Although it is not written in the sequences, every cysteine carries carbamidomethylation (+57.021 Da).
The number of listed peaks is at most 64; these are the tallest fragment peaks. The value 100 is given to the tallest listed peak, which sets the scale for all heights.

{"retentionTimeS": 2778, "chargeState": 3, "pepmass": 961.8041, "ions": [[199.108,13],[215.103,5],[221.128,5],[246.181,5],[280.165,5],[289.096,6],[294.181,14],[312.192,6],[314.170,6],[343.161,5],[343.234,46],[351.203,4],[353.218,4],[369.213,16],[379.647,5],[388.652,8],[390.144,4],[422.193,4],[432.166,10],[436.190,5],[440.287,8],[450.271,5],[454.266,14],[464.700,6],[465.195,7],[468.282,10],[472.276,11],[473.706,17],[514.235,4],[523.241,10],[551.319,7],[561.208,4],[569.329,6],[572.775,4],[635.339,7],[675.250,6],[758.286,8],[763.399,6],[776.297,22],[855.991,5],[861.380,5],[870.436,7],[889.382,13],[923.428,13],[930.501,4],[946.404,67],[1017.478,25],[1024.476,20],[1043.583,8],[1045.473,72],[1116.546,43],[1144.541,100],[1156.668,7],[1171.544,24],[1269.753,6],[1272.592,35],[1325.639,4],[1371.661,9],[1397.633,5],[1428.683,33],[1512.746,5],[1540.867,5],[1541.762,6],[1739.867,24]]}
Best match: RCDENTIGVVPTLGVTFTCQYEPVK (prob. 0.99)
Modifications: only the fixed ones
Precursor error: -1.3 ppm
Intensity explained: 88%
Backbone bonds with an ion: 20 of 24
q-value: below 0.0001
Neutral mass: 2882.390 Da
Explained peaks: 246.18: y2, 343.23: y3, 472.28: y4, 635.34: y5, 763.40: y6, 923.43: y7, 1024.48: y8, 1171.54: y9, 1272.59: y10, 1371.66: y11, 1428.68: y12, 1541.76: y13, 1739.87: y15, 870.44: y15++, 432.17: b3, 561.21: b4, 675.25: b5, 776.30: b6, 388.65: b6++, 889.38: b7, 946.40: b8, 473.71: b8++, 1045.47: b9, 523.24: b9++, 1144.54: b10, 572.78: b10++, 1512.75: b14, 454.27: y4-H2O, 758.29: b6-H2O, 379.65: b6-H2O++, 436.19: b7-H2O++, 464.70: b8-H2O++, 465.20: b8-NH3++, 514.24: b9-H2O++, 1017.48: a9, 1116.55: a10, 199.11: internal-PT, 289.10: internal-CQ, 294.18: internal-PTL-H2O, 312.19: internal-PTL, 353.22: internal-GVVP, 369.21: internal-PTLG, 390.14: internal-TCQ, 468.28: internal-PTLGV, 569.33: internal-PTLGVT

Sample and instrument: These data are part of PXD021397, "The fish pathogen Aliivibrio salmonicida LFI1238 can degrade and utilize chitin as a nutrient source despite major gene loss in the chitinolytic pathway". The biological material was derived from Aliivibrio salmonicida LFI1238. Conditions of this sample: strain: LFI1238; medium: minimal medium with 1% beta-chitin as sole carbon source; time: mid-exponential phase. The peptides come from proteins digested with trypsin. Precursors were fragmented using HCD; instrument: Q Exactive.